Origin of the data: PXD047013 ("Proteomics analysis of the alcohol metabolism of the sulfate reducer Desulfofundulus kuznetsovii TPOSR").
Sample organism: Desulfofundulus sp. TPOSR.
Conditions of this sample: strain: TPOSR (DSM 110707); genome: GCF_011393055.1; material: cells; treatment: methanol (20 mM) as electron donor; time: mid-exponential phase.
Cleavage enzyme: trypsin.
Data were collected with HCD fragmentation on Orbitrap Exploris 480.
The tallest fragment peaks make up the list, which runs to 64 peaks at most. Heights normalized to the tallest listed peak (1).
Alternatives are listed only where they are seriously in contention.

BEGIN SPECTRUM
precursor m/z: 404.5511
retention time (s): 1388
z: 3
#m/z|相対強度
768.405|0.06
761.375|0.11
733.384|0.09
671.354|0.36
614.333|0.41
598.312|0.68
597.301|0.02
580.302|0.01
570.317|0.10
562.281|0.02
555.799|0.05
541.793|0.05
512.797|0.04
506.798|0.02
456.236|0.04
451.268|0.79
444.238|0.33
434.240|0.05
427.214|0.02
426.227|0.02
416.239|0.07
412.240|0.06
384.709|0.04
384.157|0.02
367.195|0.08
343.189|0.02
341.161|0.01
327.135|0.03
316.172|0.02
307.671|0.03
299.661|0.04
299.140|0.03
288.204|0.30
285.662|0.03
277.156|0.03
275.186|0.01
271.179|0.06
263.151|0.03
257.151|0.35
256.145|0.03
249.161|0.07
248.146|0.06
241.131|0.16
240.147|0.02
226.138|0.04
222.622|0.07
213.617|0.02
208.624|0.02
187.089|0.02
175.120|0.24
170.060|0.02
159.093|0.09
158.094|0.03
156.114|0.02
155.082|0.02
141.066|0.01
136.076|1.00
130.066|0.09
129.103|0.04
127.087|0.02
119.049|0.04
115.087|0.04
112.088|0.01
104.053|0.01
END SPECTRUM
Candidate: TRWPGYYIR 0.99
Modifications: none; Calculated monoisotopic mass: 1210.6247 Da; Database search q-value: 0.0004; Neutral mass: 1210.631 Da; Peptide ends: one end was not made by the enzyme
Ion assignments: 175.120 y1 +R; 288.204 y2 +I; 451.268 y3 +Y; 226.138 y3²⁺; 614.333 y4 +Y; 307.671 y4²⁺; 671.354 y5 +G; 768.405 y6 +P; 384.709 y6²⁺; 555.799 y8²⁺ +RW; 444.238 b3 +TRW; 222.622 b3²⁺; 598.312 b5 +PG; 299.661 b5²⁺; 761.375 b6 +Y; 158.094 y1-NH3; 271.179 y2-NH3; 434.240 y3-NH3; 597.301 y4-NH3; 240.147 b2-H2O; 241.131 b2-NH3; 426.227 b3-H2O; 427.214 b3-NH3; 213.617 b3-H2O²⁺; 580.302 b5-H2O; 416.239 a3; 570.317 a5; 733.384 a6; 127.087 internal PG-CO; 155.082 internal PG; 249.161 internal YI-CO; 277.156 internal YI; 299.140 internal YY-CO; 327.135 internal YY; 341.161 internal WPG; 343.189 internal RW; 384.157 internal GYY; 112.088 imm(R-NH3); 136.076 imm(Y); 159.093 imm(W)